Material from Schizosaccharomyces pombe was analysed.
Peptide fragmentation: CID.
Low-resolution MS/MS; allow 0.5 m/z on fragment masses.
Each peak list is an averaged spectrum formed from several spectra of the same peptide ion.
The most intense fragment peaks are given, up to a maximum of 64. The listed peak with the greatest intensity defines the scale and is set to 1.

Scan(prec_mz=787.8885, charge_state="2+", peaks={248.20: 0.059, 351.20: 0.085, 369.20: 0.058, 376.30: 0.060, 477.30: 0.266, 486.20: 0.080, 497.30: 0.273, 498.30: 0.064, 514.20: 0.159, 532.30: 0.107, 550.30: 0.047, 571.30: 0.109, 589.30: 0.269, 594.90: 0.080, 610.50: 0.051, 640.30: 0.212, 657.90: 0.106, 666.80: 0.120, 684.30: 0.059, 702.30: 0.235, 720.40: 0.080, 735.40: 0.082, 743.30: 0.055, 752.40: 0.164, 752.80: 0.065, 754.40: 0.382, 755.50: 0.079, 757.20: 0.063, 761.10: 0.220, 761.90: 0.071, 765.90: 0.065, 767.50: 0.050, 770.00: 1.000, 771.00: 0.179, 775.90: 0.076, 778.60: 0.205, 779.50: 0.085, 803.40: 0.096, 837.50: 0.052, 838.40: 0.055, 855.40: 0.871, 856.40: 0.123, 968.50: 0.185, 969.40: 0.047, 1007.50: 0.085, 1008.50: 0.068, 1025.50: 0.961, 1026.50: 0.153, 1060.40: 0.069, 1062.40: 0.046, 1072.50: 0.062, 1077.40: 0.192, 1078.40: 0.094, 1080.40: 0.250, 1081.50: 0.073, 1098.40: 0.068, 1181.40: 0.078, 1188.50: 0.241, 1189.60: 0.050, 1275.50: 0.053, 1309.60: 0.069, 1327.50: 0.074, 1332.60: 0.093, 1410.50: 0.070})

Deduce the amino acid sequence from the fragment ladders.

With a charge of 2+, the precursor at m/z 787.8885 amounts to 1573.762 Da as a neutral molecule.

The y ions, taken from the C-terminus, build up from water plus a proton (19.018):
y2 248.20: +229.18 = a gap, perhaps D + N, or K/Q + T
y3 376.30: +128.10 = K/Q
y4 477.30: +101.00 = T
y5 640.30: +163.00 = Y
y6 754.40: +114.10 = N
y7 855.40: +101.00 = T
y8 968.50: +113.10 = L/I
y9 1025.50: +57.00 = G
y10 1188.50: +163.00 = Y
y11 1275.50: +87.00 = S
y12 1332.60: +57.10 = G
How far from the last y ion to MH+? 242.17 = a gap, perhaps E + L/I, or K/Q + N

Stepping through the b ions from the N-terminus, beginning from a proton (1.007):
b(n) 550.30: +549.29 = a gap that this step does not resolve
b(n) 720.40: +170.10 = a gap, perhaps A + V, or G + L/I
b(n) 1098.40: +378.00 = a gap that this step does not resolve
b(n) 1327.50: +229.10 = a gap, perhaps D + N, or K/Q + T
Delta (MH+ - H2O - last b): 229.26 = a gap, perhaps D + N, or K/Q + T

Combined: <gap 242.17>GSYGLTNYT(K/Q)<gap 229.18>. These steps give only the mass of each gap. Each L may be isoleucine.

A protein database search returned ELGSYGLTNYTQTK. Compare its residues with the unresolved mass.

The gap of 242.17 is EL, calculated 242.127.
The gap of 229.18 is TK, calculated 229.143.
Total: 1573.762 Da calculated, 1573.762 Da from the precursor.

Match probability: 0.99
Ion assignments: 248.20 [y_2]; 376.30 [y_3]; 477.30 [y_4]; 640.30 [y_5]; 754.40 [y_6]; 855.40 [y_7]; 968.50 [y_8]; 1025.50 [y_9]; 1188.50 [y_10]; 594.90 [y_10 2+]; 1275.50 [y_11]; 1332.60 [y_12]; 666.80 [y_12 2+]; 550.30 [b_5]; 720.40 [b_7]; 1098.40 [b_10]; 1327.50 [b_12]; 837.50 [y_7-H2O]; 838.40 [y_7-NH3]; 1007.50 [y_9-H2O]; 657.90 [y_12-H2O 2+]; 369.20 [b_4-H2O]; 532.30 [b_5-H2O]; 589.30 [b_6-H2O]; 702.30 [b_7-H2O]; 803.40 [b_8-H2O]; 1080.40 [b_10-H2O]; 1309.60 [b_12-H2O]; 755.50 [y_6 isotope]; 856.40 [y_7 isotope]; 969.40 [y_8 isotope]; 1026.50 [y_9 isotope]; 1189.60 [y_10 isotope]